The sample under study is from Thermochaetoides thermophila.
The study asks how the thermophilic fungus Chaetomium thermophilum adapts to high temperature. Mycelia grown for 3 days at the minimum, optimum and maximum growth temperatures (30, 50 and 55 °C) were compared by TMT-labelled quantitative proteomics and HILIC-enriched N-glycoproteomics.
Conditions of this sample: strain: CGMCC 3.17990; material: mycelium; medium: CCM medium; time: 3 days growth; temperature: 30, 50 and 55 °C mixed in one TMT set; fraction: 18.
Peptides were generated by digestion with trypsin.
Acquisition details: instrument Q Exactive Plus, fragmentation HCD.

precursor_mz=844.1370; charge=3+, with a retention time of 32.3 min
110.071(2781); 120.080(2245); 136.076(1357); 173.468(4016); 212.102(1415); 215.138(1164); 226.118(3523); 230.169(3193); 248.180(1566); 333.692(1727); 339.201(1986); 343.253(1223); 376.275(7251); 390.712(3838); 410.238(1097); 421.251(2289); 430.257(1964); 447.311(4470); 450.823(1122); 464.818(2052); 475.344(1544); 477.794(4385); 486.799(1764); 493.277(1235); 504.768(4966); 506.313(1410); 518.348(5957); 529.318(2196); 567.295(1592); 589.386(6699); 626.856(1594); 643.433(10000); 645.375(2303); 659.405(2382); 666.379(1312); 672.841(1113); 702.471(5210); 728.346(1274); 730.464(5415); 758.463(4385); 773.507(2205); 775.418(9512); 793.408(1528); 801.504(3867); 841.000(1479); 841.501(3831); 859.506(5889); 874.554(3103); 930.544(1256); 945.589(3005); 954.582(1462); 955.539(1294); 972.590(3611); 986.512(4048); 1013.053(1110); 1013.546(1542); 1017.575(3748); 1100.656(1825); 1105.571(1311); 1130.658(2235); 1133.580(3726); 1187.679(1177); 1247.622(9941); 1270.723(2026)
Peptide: (tmt)-LYGPDPNFNPQLATAIAAAK(tmt) (99%)
Modified residues: a TMT 6/10/11-plex tag on the N-terminus and a TMT 6/10/11-plex tag on K20
Error: -4.2 ppm
Backbone bonds with an ion: 14 of 19
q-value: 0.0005
Protein's organism: Chaetomium thermophilum
Residues the ladder does not order: G3-D5, P6-N7, P10-L12
Matched peaks:
imm F	120.080
imm Y	136.076
tag ion	230.169
int PQL	339.201
b_1	343.253
y_1	376.275
int PQLA	410.238
y_2	447.311
b_2	506.313
y_3	518.348
y_4	589.386
y_5	702.471
y_6	773.507
b_5	775.418
y_7	874.554
y_8	945.589
b_7	986.512
y_18^2	1013.053
y_18^2 M+1	1013.546
b_8	1133.580
b_9	1247.622